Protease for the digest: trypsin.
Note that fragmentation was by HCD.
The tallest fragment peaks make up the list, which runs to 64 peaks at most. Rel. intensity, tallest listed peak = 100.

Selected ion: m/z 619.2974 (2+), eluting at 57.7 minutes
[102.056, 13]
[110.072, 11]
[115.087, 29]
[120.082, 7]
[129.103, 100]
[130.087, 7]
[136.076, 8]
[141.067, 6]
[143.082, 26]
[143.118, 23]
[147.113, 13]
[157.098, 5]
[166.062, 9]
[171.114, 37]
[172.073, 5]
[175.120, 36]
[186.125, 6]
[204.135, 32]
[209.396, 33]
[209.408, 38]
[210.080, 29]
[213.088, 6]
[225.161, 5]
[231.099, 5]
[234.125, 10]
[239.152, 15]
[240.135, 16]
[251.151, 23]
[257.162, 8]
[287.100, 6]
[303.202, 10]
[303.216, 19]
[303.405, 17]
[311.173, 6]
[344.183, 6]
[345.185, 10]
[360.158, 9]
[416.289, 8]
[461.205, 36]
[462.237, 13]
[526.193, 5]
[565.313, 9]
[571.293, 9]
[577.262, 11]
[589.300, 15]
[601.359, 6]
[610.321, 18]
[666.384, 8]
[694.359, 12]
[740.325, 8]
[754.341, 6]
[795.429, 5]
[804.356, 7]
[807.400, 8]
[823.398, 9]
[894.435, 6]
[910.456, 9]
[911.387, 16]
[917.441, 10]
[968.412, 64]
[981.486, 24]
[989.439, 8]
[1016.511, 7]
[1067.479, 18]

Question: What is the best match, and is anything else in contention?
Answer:
1) VAVGGNYDASER: 0.99

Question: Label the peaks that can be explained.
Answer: y9 = 968.41, b2 = 171.11, y1 = 175.12, a2 = 143.12, y10 = 1067.48, y8 = 911.39, y4 = 462.24, immonium E = 102.06, y5 = 577.26, immonium Y = 136.08, y6 = 740.33
Looks chimeric with: QKADESYIVGK (2+), giving y1 = 147.11, y2 = 204.14, b2 = 257.16, y3 = 303.20, y4 = 416.29, y6 = 666.38, y7 = 795.43, y8 = 910.46